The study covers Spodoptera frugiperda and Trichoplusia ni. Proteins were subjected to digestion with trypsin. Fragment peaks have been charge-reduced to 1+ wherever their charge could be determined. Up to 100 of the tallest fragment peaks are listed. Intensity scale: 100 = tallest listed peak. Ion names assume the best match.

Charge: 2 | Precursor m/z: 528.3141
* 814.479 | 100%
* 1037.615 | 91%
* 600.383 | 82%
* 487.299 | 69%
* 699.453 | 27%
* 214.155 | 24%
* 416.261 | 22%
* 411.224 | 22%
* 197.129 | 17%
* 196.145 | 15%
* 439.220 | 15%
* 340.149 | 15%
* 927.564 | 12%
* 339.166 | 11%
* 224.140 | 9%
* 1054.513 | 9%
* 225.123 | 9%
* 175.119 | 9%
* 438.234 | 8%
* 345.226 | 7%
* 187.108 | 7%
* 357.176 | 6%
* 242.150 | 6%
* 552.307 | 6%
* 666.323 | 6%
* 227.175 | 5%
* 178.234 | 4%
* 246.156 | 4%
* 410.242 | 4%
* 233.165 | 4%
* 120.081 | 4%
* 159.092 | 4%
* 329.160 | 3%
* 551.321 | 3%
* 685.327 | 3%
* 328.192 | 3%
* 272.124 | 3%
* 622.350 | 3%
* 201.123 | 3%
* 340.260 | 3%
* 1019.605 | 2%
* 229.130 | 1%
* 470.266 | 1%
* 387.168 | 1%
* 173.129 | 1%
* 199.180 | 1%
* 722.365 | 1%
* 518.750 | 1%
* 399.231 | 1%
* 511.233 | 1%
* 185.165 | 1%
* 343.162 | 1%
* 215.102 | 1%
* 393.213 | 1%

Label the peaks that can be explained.
175.119 y1 +R; 246.156 y2 +A; 345.226 y3 +V; 416.261 y4 +A; 487.299 y5 +A; 600.383 y6 +L; 699.453 y7 +V; 814.479 y8 +D; 927.564 y9 +L; 242.150 b2 +QL; 357.176 b3 +D; 229.130 y2-17; 399.231 y4-17; 224.140 b2-18; 225.123 b2-17; 339.166 b3-18; 340.149 b3-17; 438.234 b4-18; 439.220 b4-17; 551.321 b5-18; 552.307 b5-17; 214.155 a2; 187.108 DV-28 internal; 215.102 DV internal

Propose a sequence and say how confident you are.
QLDVLAAVAR
Confidence in the match: 0.99
Other candidates: nothing close